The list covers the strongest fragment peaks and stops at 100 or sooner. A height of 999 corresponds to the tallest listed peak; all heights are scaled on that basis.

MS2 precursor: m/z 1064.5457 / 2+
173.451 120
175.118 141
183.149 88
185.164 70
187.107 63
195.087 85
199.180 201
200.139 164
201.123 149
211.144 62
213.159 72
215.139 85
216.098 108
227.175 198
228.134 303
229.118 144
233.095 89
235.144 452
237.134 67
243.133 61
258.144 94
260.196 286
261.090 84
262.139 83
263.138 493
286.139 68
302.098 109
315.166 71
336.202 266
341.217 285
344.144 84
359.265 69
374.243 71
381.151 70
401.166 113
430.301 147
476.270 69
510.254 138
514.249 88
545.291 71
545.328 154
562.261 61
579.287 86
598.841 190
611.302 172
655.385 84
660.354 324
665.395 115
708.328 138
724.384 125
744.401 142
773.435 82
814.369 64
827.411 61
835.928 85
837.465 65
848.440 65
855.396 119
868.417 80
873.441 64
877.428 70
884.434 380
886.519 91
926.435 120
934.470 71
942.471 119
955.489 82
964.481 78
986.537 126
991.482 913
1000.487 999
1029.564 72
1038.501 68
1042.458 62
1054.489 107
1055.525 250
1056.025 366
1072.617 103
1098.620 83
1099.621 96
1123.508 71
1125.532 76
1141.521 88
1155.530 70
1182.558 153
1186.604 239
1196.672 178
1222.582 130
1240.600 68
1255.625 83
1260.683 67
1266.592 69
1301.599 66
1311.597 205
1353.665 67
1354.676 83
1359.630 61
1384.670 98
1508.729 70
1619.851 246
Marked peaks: 262.14 [y2], 942.47 [y7], 1255.63 [y10], 1384.67 [y11], 263.14 [b2], 744.40 [b6], 873.44 [b7], 1186.60 [b10], 884.43 [b14^2+], 991.48 [b16^2+], 1054.49 [y8-17], 868.42 [y14-17^2+], 235.14 [a2], 1055.53 [precursor-18^2+], 1056.03 [precursor-17^2+]
Ranked matches:
1) YVLPRDEAIEYFRDVDK - 90%
Mods: none
Calculated monoisotopic mass: 2127.0637 Da
Precursor mass error: +6.2 ppm
Intensity explained: 27%
Cleavages seen: 7 of 16
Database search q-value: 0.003
Precursor neutral mass: 2127.077 Da
Residues the ladder does not order: Y1-V2, L3-D6, A8-E10, Y11-D14

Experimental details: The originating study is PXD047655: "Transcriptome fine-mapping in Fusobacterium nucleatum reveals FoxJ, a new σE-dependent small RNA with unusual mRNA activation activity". Sample: Fusobacterium nucleatum subsp. nucleatum ATCC 23726. Recorded for this sample: strain: ATCC 23726; material: cells; genome: NZ_CP028109.1. Proteolysis was carried out with trypsin. Note that the data were acquired on Orbitrap Fusion with HCD fragmentation.